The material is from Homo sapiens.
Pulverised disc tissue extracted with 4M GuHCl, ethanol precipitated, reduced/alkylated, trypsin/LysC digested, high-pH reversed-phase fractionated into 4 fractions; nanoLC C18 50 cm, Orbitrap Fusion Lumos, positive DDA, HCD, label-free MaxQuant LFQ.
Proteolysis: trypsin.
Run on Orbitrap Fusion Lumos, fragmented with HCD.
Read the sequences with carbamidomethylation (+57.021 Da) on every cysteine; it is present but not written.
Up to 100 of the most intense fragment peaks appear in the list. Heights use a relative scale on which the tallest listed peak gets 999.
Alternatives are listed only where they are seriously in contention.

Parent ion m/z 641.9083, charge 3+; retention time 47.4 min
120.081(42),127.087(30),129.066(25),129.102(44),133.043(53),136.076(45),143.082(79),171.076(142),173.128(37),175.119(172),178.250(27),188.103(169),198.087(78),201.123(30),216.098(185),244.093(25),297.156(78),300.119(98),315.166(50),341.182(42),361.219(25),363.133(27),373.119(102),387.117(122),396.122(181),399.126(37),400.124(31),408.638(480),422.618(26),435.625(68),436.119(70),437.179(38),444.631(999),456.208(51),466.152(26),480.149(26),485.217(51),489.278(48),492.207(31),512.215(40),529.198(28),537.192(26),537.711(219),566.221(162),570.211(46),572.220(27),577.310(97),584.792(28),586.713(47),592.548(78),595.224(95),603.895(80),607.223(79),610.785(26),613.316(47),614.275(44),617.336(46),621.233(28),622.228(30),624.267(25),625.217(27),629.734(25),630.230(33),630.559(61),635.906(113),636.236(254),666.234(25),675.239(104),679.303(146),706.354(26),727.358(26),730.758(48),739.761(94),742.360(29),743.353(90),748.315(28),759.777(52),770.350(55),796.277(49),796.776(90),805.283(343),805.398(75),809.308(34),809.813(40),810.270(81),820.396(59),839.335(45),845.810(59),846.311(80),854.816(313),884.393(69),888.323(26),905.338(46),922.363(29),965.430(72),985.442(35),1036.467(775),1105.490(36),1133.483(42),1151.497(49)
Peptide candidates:
#1 NTVMECDACGMQQSVR + a calcium ion in place of two protons (+37.947 Da) (site open) (0.90)
Source protein: Cartilage oligomeric matrix protein (COMP, P49747); Position in protein: 64-79; Organism: Homo sapiens
Ions assigned: {"imm(C(cam))": 133.043, "y(1)": 175.119, "a(2)": 188.103, "b(2)-H2O": 198.087, "b(2)": 216.098, "b(3)-H2O": 297.156, "b(3)": 315.166, "y(3)": 361.219, "y(4)": 489.278, "y(13)³⁺": 537.192, "y(14)³⁺": 570.211, "y(10)-NH3²⁺": 586.713, "y(10)²⁺": 595.224, "y(15)³⁺": 603.895, "y(5)": 617.336, "parent-H2O³⁺": 635.906, "parent-NH3³⁺": 636.236, "y(11)-H2O²⁺": 666.234, "y(11)²⁺": 675.239, "y(12)-H2O²⁺": 730.758, "y(12)²⁺": 739.761, "y(13)-H2O²⁺": 796.277, "y(13)-H2O²⁺+i": 796.776, "y(13)²⁺": 805.283, "y(7)": 805.398, "y(14)-H2O²⁺": 845.810, "y(14)-H2O²⁺+i": 846.311, "y(14)²⁺": 854.816, "y(15)²⁺": 905.338, "y(8)": 965.430, "y(9)": 1036.467}